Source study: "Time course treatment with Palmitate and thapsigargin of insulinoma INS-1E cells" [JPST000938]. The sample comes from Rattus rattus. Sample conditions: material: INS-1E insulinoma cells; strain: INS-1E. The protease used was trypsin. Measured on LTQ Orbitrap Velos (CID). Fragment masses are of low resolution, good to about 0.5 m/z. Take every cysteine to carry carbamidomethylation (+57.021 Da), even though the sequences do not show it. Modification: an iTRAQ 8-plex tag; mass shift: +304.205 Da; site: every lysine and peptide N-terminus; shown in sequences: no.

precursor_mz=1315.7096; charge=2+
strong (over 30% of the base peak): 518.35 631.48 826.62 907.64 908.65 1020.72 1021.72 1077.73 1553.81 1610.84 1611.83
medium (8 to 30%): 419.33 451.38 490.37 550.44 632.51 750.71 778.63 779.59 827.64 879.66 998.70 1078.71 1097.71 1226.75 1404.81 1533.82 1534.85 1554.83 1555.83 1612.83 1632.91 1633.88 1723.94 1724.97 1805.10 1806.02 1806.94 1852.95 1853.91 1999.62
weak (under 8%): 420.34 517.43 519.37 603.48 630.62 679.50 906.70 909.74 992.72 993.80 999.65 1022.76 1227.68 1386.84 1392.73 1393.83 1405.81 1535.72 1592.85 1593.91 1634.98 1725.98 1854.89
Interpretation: NVIFEIGPTEEVGDFEVK
Match probability: 0.99
Chemical formula: C106[13C]14H188N26[15N]2O37; Theoretical neutral mass: 2629.4101 Da; Precursor error: -2.1 ppm; Bonds covered: 14 of 17; Protein match: IQ motif containing GTPase activating protein 1 (Iqgap1, A0A8I6AJK7); Residues: 1706-1723; Residues the ladder does not order: P8-E10, G13-D14
Assignments:
mz,ion
451.38,y1
550.44,y2
679.50,y3
826.62,y4
998.70,y6
1097.71,y7
1226.75,y8
1553.81,y11
1610.84,y12
1723.94,y13
1852.95,y14
419.33,b1
518.35,b2
631.48,b3
778.63,b4
907.64,b5
1020.72,b6
1077.73,b7
1404.81,b10
1533.82,b11
1632.91,b12
1805.10,b14
1592.85,y12-H2O
1386.84,b10-H2O
490.37,a2
603.48,a3
879.66,a5
992.72,a6
420.34,b1 isotope
519.37,b2 isotope
632.51,b3 isotope
779.59,b4 isotope
827.64,y4 isotope
908.65,b5 isotope
999.65,y6 isotope
1021.72,b6 isotope
1078.71,b7 isotope
1227.68,y8 isotope
1405.81,b10 isotope
1534.85,b11 isotope
1554.83,y11 isotope
1611.83,y12 isotope
1633.88,b12 isotope
1724.97,y13 isotope
1806.02,b14 isotope
1853.91,y14 isotope